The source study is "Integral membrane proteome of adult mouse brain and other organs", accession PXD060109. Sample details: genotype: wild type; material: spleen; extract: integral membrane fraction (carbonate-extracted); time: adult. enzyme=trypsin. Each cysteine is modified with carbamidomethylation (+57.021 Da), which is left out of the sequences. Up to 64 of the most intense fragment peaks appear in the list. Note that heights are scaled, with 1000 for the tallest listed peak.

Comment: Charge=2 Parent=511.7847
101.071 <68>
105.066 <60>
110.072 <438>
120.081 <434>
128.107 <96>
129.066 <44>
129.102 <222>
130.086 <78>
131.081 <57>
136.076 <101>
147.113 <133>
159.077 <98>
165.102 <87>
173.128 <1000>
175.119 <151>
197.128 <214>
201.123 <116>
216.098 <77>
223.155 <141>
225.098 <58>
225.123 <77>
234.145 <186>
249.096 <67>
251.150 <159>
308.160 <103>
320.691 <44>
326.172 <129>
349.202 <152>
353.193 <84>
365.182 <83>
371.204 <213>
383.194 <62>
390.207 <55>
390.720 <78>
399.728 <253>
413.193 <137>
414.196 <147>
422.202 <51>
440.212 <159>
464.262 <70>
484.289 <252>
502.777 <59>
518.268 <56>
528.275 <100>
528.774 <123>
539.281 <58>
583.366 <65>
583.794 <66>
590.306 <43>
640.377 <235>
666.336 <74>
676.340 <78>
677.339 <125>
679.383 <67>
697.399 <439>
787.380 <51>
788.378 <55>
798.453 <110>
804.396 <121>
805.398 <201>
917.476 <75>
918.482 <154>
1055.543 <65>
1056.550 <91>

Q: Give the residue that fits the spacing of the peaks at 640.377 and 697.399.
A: Spacing 57.022 -> glycine (G), residue mass 57.021.

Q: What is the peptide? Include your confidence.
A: [-17.0265]-QLTGGVLHSK - confident

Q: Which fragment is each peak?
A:
147.113: y1
234.145: y2
371.204: y3
484.289: y4
640.377: y6
320.691: y6++
697.399: y7
349.202: y7++
798.453: y8
399.728: y8++
225.123: b2
326.172: b3
383.194: b4
440.212: b5
539.281: b6
129.102: y1-H2O
130.086: y1-NH3
353.193: y3-H2O
679.383: y7-H2O
390.720: y8-H2O++
308.160: b3-H2O
365.182: b4-H2O
422.202: b5-H2O
197.128: a2
502.777: precursor-H2O++
131.081: int TG-CO
159.077: int TG
216.098: int TGG
223.155: int LH-CO
225.098: int HS
251.150: int LH
101.071: immonium Q
110.072: immonium H
Apparently also in the isolation window: SIFQHIQSAQSQR/3 at m/z 510.60, with y1 175.119, b2 201.123, y3 390.207, y4 518.268, y6 676.340, y7 804.396, y8 917.476